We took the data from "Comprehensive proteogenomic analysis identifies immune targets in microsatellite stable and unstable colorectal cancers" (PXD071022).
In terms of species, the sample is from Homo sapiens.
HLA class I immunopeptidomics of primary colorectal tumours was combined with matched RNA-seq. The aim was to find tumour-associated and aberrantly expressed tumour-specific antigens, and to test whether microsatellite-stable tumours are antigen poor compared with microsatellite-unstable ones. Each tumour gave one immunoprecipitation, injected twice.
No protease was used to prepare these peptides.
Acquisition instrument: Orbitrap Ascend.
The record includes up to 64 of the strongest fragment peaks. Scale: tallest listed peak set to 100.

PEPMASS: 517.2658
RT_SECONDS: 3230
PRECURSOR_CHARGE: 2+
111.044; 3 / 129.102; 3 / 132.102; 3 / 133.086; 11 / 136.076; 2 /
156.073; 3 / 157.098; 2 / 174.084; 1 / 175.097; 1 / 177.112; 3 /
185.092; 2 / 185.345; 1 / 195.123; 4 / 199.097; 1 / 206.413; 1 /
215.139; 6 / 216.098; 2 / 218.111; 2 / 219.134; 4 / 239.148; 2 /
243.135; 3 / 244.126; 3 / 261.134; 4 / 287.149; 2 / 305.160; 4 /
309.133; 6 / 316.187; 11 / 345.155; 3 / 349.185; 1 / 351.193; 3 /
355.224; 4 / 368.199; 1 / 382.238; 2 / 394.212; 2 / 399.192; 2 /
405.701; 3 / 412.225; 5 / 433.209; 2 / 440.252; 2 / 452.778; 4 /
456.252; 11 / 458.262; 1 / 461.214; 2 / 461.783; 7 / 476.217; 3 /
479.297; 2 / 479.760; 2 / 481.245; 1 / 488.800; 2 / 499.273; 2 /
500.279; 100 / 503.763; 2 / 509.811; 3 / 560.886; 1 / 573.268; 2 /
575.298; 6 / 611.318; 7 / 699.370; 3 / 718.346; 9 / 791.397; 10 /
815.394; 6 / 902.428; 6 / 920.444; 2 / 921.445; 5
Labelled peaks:
y1 132.102
a2 215.139
y2 219.134
b2 243.135
y3 316.187
b7-H2O 2+ 399.192
b4-H2O 440.252
b4 458.262
int. EKSM 476.217
b6 718.346
y7 791.397
b7 815.394
b8 902.428
y8 920.444
Plausible peptides: {"LEKSMEPSL": "almost certain, 99%"}
Theoretical neutral mass: 1032.5161 Da | Matched intensity: 21% | Backbone bonds with an ion: 6 of 8 | Protein: Nck-associated protein 1-like (NCKAP1L, P55160)